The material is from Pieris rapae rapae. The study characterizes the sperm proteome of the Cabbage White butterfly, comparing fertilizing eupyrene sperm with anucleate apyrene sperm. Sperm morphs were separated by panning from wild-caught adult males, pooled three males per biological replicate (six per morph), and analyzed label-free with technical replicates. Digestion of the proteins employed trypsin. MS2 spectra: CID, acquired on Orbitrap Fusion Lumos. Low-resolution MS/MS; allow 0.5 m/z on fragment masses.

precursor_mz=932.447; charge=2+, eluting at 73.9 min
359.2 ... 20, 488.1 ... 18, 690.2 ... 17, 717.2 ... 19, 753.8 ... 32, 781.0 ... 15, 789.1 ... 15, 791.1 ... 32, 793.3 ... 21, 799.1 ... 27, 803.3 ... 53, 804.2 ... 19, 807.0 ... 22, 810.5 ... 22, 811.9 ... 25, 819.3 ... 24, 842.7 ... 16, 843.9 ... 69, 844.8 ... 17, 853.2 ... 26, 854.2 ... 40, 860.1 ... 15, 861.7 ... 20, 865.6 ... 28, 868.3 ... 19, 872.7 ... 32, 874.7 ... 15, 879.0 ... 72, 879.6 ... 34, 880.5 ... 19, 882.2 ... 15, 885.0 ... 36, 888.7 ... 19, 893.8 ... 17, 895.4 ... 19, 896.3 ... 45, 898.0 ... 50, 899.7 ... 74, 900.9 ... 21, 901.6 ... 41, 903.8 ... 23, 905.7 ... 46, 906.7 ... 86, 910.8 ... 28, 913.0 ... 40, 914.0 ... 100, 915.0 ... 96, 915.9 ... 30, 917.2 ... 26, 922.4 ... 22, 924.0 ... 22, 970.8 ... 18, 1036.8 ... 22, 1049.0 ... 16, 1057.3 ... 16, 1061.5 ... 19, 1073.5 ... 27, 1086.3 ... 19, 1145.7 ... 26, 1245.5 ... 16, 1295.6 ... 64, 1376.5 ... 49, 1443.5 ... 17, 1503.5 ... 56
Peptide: (+57.02)-FRPVMDEIESDEALR (prob. 30%)
Annotated peaks:
359.2 ... 20 y_3+, 488.1 ... 18 y_4+, 690.2 ... 17 y_6+, 717.2 ... 19 unknown, 753.8 ... 32 unknown, 781.0 ... 15 unknown, 789.1 ... 15 unknown, 791.1 ... 32 unknown, 793.3 ... 21 unknown, 799.1 ... 27 unknown, 803.3 ... 53 b_6+, 804.2 ... 19 b_6+ iso1, 807.0 ... 22 unknown, 810.5 ... 22 unknown, 811.9 ... 25 unknown, 819.3 ... 24 y_7+, 842.7 ... 16 unknown, 843.9 ... 69 unknown, 844.8 ... 17 unknown, 853.2 ... 26 unknown, 854.2 ... 40 unknown, 860.1 ... 15 unknown, 861.7 ... 20 unknown, 865.6 ... 28 unknown, 868.3 ... 19 unknown, 872.7 ... 32 unknown, 874.7 ... 15 unknown, 879.0 ... 72 unknown, 879.6 ... 34 unknown, 880.5 ... 19 unknown, 882.2 ... 15 unknown, 885.0 ... 36 unknown, 888.7 ... 19 unknown, 893.8 ... 17 unknown, 895.4 ... 19 unknown, 896.3 ... 45 unknown, 898.0 ... 50 unknown, 899.7 ... 74 unknown, 900.9 ... 21 unknown, 901.6 ... 41 unknown, 903.8 ... 23 unknown, 905.7 ... 46 unknown, 906.7 ... 86 unknown, 910.8 ... 28 unknown, 913.0 ... 40 unknown, 914.0 ... 100 unknown, 915.0 ... 96 unknown, 915.9 ... 30 unknown, 917.2 ... 26 unknown, 922.4 ... 22 unknown, 924.0 ... 22 unknown, 970.8 ... 18 unknown, 1036.8 ... 22 unknown, 1049.0 ... 16 unknown, 1057.3 ... 16 unknown, 1061.5 ... 19 y_9+, 1073.5 ... 27 unknown, 1086.3 ... 19 unknown, 1145.7 ... 26 unknown, 1245.5 ... 16 unknown, 1295.6 ... 64 unknown, 1376.5 ... 49 b_11+, 1443.5 ... 17 unknown, 1503.5 ... 56 y_13+